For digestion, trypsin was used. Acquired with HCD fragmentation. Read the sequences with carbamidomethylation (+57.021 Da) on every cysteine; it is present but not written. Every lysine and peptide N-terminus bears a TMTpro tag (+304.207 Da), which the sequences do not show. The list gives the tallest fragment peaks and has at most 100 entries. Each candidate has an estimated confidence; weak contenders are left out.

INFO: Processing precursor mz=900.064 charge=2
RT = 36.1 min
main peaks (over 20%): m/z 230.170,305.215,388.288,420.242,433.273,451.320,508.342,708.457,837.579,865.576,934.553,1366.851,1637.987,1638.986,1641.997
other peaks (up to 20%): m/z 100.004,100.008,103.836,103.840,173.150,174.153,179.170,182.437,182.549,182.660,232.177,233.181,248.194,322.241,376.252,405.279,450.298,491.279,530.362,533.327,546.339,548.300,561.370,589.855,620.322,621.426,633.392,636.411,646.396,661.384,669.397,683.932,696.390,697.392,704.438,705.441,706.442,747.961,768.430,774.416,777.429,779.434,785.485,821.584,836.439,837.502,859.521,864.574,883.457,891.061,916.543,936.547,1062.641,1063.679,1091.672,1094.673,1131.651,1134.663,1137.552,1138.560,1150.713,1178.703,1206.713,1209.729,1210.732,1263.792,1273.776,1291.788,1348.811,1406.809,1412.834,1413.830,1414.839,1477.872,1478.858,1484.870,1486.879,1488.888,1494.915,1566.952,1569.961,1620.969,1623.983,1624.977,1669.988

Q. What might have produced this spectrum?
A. QKPESLGK
How sure: 0.99

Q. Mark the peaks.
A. 305.215 tag ion | 405.279 a1 | 433.273 b1 | 451.320 y1 | 508.342 y2 | 530.362 KP internal | 546.339 b4++ | 589.855 b5++ | 621.426 y3 | 646.396 b6++ | 683.932 y7++ | 708.457 y4 | 837.502 y5 | 837.579 a2 | 865.576 b2 | 891.061 p-H2O++ | 916.543 y6-H2O | 934.553 y6 | 1063.679 a4 | 1091.672 b4 | 1150.713 a5 | 1178.703 b5 | 1263.792 a6 | 1273.776 b6-H2O | 1291.788 b6 | 1348.811 b7 | 1366.851 y7

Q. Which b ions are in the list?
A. b1, b2, b4, b5, b6 and b7.

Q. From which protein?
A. HEAT repeat-containing protein 1 (HEATR1, Q9H583, Homo sapiens), residues 311 to 318.